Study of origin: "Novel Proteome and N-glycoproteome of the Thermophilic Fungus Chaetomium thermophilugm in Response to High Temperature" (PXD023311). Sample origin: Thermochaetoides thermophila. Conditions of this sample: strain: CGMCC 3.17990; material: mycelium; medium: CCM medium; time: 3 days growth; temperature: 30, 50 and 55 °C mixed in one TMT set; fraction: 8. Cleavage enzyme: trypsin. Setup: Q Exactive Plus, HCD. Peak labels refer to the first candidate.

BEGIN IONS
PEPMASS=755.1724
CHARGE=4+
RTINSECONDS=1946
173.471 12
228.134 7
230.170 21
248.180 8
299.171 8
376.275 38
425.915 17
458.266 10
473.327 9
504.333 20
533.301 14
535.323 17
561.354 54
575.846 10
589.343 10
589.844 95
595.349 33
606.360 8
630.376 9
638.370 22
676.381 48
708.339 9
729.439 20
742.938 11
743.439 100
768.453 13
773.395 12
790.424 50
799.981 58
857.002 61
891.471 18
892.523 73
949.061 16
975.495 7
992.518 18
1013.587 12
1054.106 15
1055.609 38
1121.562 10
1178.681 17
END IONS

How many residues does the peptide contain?
21 amino acid residues.

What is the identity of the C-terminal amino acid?
That is lysine (K).

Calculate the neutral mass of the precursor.
Mass (neutral) 3016.660 Da, computed as (m/z − 1.00728) × 4.

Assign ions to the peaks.
376.275 (y1) | 504.333 (y2) | 561.354 (y3) | 676.381 (y4) | 790.424 (y5) | 891.471 (y6) | 992.518 (y7) | 1121.562 (y8) | 708.339 (b4) | 533.301 (b5++) | 1178.681 (b6) | 589.844 (b6++) | 638.370 (b7++) | 743.439 (b9++) | 799.981 (b10++) | 857.002 (b11++) | 892.523 (b12++) | 949.061 (b13++) | 1013.587 (b14++) | 773.395 (y5-NH3) | 975.495 (y7-NH3) | 228.134 (LN internal) | 299.171 (LNA internal) | 535.323 (PPILN internal) | 606.360 (PPILNA internal) | 230.170 (tag ion)

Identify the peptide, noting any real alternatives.
(+229.16)-FDTDK(+229.16)LPPILNALETTNN(+0.98)GQK(+229.16), 99%

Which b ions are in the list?
b4, b5, b6, b7, b9, b10, b11, b12, b13 and b14.